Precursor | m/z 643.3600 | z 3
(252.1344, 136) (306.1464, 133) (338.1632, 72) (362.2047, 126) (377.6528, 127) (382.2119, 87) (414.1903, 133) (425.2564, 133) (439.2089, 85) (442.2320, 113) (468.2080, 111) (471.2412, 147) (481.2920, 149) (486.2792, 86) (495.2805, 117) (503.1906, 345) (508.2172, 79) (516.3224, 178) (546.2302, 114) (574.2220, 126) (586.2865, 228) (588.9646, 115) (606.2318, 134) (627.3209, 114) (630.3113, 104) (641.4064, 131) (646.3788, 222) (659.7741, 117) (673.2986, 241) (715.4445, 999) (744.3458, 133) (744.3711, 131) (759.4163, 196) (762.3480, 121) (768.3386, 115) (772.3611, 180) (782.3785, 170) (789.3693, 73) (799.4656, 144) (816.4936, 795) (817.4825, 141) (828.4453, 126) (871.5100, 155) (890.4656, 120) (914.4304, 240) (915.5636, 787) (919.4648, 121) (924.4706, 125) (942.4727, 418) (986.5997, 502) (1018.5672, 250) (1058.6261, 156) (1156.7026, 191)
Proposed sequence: VVAN[Deamidated]GSGWVAAVTSLNLLR
Match confidence: moderate
Precursor neutral mass: 1927.058 Da
Peaks accounted for:
ion	m/z
y6	715.4445
y7	816.4936
y8	915.5636
y9	986.5997
b10	942.4727
b7	586.2865
y11	1156.7026
b8	772.3611
y7-NH3	799.4656
a8	744.3711
b10-H2O	924.4706
b5	442.2320

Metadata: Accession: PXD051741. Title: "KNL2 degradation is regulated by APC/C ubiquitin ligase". Sample origin: Arabidopsis thaliana. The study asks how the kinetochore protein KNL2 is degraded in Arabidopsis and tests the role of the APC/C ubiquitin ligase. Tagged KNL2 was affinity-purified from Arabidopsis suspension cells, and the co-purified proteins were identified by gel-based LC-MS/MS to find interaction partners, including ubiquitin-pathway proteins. Experimental condition: extract: IgG bead affinity purification, in-gel tryptic digest. The peptides result from digestion with trypsin. Instrument: maXis.